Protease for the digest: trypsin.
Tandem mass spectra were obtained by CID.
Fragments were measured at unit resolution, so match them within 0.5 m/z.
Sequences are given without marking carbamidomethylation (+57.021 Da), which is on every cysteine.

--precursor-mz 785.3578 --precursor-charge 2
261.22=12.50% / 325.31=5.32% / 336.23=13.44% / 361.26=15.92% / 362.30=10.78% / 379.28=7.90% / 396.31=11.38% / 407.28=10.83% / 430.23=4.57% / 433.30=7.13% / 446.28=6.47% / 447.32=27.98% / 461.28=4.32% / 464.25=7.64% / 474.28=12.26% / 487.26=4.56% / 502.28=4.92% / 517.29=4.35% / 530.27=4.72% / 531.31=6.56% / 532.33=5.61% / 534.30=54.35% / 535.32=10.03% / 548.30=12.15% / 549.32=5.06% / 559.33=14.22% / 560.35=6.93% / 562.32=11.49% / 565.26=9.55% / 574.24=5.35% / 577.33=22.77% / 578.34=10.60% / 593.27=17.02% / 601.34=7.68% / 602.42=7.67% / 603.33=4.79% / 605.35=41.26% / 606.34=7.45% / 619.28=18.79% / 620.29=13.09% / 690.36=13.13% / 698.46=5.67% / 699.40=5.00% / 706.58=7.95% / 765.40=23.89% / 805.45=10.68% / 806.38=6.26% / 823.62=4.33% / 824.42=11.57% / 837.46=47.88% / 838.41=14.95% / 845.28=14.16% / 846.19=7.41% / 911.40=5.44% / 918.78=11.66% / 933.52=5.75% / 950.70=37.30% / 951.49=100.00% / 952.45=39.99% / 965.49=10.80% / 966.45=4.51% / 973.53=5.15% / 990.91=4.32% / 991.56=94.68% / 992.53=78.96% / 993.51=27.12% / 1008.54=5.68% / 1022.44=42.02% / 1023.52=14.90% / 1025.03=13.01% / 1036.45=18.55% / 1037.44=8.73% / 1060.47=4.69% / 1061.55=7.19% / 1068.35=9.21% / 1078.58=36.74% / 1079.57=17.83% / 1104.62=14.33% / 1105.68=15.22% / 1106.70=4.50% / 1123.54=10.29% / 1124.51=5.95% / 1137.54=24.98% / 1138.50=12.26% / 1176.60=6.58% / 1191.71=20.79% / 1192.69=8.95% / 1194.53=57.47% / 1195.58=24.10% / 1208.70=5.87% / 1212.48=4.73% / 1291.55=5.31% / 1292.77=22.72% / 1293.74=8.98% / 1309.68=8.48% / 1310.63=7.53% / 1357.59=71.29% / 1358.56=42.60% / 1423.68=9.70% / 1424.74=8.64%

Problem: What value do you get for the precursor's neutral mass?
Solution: Using (m/z − 1.00728) × 2, the mass is 1568.701 Da.

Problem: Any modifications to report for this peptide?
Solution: No, there is none to report.

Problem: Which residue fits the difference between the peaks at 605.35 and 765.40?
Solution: Gap of 160.05 observed, consistent with residue mass 160.03 for cysteine (C) with carbamidomethylation.

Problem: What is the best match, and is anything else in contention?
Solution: LVYGDAWCASWNK - confident, 99%

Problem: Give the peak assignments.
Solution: 261.22 is y2; 430.23 is y3-17; 433.30 is b4; 447.32 is y3; 517.29 is y4-17; 530.27 is b5-18; 531.31 is b5-17; 534.30 is y4; 535.32 is y4 iso1; 548.30 is b5; 549.32 is b5 iso1; 601.34 is b6-18; 605.35 is y5; 606.34 is y5 iso1; 619.28 is b6; 765.40 is y6; 805.45 is b7; 806.38 is b7 iso1; 933.52 is y7-18; 951.49 is y7; 952.45 is y7 iso1; 965.49 is b8; 966.45 is b8 iso1; 1008.54 is a9; 1022.44 is y8; 1023.52 is y8 iso1; 1036.45 is b9; 1037.44 is b9 iso1; 1123.54 is b10; 1124.51 is b10 iso1; 1137.54 is y9; 1138.50 is y9 iso1; 1176.60 is y10-18; 1194.53 is y10; 1195.58 is y10 iso1; 1291.55 is b11-18; 1309.68 is b11; 1310.63 is b11 iso1; 1357.59 is y11; 1358.56 is y11 iso1; 1423.68 is b12; 1424.74 is b12 iso1

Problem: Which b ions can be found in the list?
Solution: b4, b5, b6, b7, b8, b9, b10, b11 and b12.

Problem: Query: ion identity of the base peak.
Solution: The ion observed at m/z 951.49 is y7. It represents the last 7 residues (WCASWNK), charge 1+.